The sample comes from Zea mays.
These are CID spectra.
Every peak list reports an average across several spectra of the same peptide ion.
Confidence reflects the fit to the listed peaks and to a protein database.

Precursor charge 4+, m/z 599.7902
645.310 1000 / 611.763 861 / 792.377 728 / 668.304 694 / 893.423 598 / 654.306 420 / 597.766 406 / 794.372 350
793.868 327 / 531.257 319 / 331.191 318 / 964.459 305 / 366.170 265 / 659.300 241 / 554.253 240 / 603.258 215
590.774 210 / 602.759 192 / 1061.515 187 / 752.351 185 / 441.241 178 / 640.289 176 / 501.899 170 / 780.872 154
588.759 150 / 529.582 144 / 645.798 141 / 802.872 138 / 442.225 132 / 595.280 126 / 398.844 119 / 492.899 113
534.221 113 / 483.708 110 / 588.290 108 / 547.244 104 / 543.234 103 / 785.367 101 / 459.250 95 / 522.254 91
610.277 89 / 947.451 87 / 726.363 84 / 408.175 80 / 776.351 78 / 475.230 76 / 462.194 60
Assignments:
  331.191 y3 +PSK
  459.250 y4 +Q
  588.290 y5 +E
  645.310 y6 +G
  792.377 y7 +F
  893.423 y8 +T
  964.459 y9 +A
  1061.515 y10 +P
  531.257 y10^2
  947.451 y17^2
  366.170 b3 +EVH
  640.289 b5 +HH
  543.234 b9^2
  611.763 b10^2 +H
  408.175 b10^3
  668.304 b11^2 +L
  752.351 b13^2 +PA
  501.899 b13^3
  802.872 b14^2 +T
  441.241 y4-H2O
  442.225 y4-NH3
  522.254 y10-H2O^2
  602.759 b10-H2O^2
  659.300 b11-H2O^2
  793.868 b14-H2O^2
  595.280 p-H2O^4
  462.194 int. FGEQ
  603.258 b10-H2O^2 13C
  794.372 b14-H2O^2 13C
Best candidate: EVHHHHNHGHLPATFGEQPSK, probability 0.99
Elemental formula: C105H150N36O30
Monoisotopic mass: 2395.1319 Da
Share of listed intensity explained: 74%
Backbone bonds with an ion: 13 of 20